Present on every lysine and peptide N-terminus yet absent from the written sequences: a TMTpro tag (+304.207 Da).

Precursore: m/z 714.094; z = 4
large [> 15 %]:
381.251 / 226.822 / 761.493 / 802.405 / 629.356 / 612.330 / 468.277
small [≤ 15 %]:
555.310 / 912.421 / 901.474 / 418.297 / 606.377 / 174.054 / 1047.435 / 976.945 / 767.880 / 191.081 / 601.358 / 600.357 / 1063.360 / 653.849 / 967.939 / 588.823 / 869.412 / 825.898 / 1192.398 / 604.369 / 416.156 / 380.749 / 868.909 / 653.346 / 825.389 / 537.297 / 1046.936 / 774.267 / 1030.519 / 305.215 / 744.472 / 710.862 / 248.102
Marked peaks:
* 761.493 = y4+
* 381.251 = y4++
* 588.823 = y7++
* 653.346 = y8++
* 710.862 = y9++
* 767.880 = y10++
* 825.389 = y11++
* 868.909 = y12++
* 912.421 = y13++
* 976.945 = y14++
* 468.277 = b1+
* 555.310 = b2+
* 612.330 = b3+
* 802.405 = b4+
* 901.474 = b5+
* 1030.519 = b6+
* 1046.936 = b15++
* 744.472 = y4-NH3+
* 967.939 = y14-H2O++
* 537.297 = b2-H2O+
* 248.102 = GW[Trp->Kynurenin] internal
* 416.156 = HYD internal
* 305.215 = tag ion
* 653.849 = y8++ isotope
* 825.898 = y11++ isotope
* 869.412 = y12++ isotope
* 1047.435 = b15++ isotope
First choice: YSGW[Trp->Kynurenin]VESSDNDEHYDPGKR
Reliability: 90%
Alternative assignments: none in contention
Mods: oxidation to kynurenine on W4 | Molecular formula: C111[13C]14H183N29[15N]4O43 | Explained intensity: 69% | Cleavages seen: 13 of 18 | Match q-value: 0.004 | Neutral mass: 2852.347 Da

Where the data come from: Proteins were proteolysed with trypsin. The instrument was Orbitrap Fusion Lumos.